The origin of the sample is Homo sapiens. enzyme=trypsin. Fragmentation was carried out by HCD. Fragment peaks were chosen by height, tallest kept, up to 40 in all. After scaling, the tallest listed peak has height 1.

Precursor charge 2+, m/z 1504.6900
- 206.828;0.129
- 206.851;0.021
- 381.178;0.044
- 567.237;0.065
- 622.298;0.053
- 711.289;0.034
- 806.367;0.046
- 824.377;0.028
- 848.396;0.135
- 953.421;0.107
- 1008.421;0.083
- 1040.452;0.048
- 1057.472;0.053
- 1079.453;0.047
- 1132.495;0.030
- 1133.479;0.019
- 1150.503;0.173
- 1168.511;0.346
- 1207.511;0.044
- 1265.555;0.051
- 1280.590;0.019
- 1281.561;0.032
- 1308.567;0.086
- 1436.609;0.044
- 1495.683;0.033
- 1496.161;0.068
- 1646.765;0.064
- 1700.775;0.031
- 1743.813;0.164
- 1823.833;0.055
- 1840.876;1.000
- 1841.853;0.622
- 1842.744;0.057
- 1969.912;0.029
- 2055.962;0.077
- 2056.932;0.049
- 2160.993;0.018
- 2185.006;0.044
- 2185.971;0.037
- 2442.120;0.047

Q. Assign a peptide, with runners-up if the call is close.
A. PGPEGEGSLESQPPPLQTQAC[+57.0215]PESSC[+57.0215]LR
Chance of being right: 99%
Also possible: none in contention

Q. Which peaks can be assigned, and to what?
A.
ion	m/z
b4	381.178
b6	567.237
y5	622.298
b8	711.289
b9-H2O	806.367
b9	824.377
y7	848.396
b10	953.421
y8	1008.421
b11	1040.452
y9	1079.453
b12-H2O	1150.503
b12	1168.511
y10	1207.511
b13	1265.555
y11	1308.567
y12	1436.609
precursor-H2O++	1495.683
precursor-NH3++	1496.161
y14	1646.765
y15	1743.813
y16-NH3	1823.833
y16	1840.876
y18	2055.962
b21	2160.993
y19	2185.006
y22	2442.120

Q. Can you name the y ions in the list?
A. y5, y7, y8, y9, y10, y11, y12, y14, y15, y16, y18, y19 and y22.

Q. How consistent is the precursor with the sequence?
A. A theoretical m/z of 1504.6899 puts the error at +0.1 ppm.